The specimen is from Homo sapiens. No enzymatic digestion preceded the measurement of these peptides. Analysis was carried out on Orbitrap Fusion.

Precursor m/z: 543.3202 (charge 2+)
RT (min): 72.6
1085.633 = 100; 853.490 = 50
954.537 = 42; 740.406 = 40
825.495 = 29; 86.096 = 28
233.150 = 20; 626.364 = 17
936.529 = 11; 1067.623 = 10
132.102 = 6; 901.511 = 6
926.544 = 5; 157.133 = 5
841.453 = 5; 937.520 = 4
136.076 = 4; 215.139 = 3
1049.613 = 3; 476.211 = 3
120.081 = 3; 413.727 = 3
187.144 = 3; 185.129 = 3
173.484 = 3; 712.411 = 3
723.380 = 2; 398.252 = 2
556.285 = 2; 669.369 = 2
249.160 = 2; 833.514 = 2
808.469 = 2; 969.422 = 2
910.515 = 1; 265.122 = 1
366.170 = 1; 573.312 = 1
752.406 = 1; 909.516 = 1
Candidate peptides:
1. ALGRLDNITL | 0.99
Modified residues: none
Precursor error: +1.6 ppm
Explained intensity: 86%
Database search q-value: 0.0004
Organism: Homo sapiens
Stretches of unproven order: A1-L2, G3-R4, L5-D6
Assignments:
mz,ion
132.10,y1 +L
233.15,y2 +T
901.51,y8
185.13,b2 +AL
398.25,b4 +GR
626.36,b6 +LD
740.41,b7 +N
853.49,b8 +I
954.54,b9 +T
215.14,y2-18
723.38,b7-17
936.53,b9-18
157.13,a2
712.41,a7
825.50,a8
926.54,a9
1085.63,precursor
86.10,Imm-L/I